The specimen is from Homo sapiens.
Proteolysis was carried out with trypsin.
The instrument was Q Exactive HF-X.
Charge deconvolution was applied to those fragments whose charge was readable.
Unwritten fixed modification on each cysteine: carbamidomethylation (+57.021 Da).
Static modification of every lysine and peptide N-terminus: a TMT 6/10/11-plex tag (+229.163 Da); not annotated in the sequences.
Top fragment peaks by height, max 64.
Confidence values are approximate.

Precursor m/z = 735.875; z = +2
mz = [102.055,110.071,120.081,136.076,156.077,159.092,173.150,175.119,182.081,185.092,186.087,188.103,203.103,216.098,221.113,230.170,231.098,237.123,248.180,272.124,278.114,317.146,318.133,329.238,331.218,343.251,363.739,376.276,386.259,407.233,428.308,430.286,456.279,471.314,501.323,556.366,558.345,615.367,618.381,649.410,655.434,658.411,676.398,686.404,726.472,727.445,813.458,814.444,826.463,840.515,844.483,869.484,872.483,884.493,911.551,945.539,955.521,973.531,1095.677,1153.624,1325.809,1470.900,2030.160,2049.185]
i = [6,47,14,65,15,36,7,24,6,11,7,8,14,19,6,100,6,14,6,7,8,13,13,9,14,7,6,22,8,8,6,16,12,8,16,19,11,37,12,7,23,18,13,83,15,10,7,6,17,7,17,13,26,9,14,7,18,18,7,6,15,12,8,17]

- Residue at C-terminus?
  Threonine (T)

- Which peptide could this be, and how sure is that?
  TVAGGAWTYNTT
Posterior probability: 0.99
Not ruled out: none found

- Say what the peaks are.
  y2 (221.11); b1 (331.22); b2 (430.29); b3 (501.32); b4 (558.35); b5 (615.37); b6 (686.40); b7 (872.48); b8 (973.53); y1-H2O (102.06); y2-H2O (203.10); y3-H2O (317.15); y3-NH3 (318.13); b8-H2O (955.52); a6 (658.41); a7 (844.48); a8 (945.54); int AGG (186.09); immonium Y (136.08); immonium W (159.09); tag ion (230.17)

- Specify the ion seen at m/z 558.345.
  m/z 558.345, ion b4, the first 4 residues (TVAG), charge 1+.

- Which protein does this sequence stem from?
  Large ribosomal subunit protein eL43 (RPL37A, P61513), residues 63 to 74.

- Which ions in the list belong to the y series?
  y2.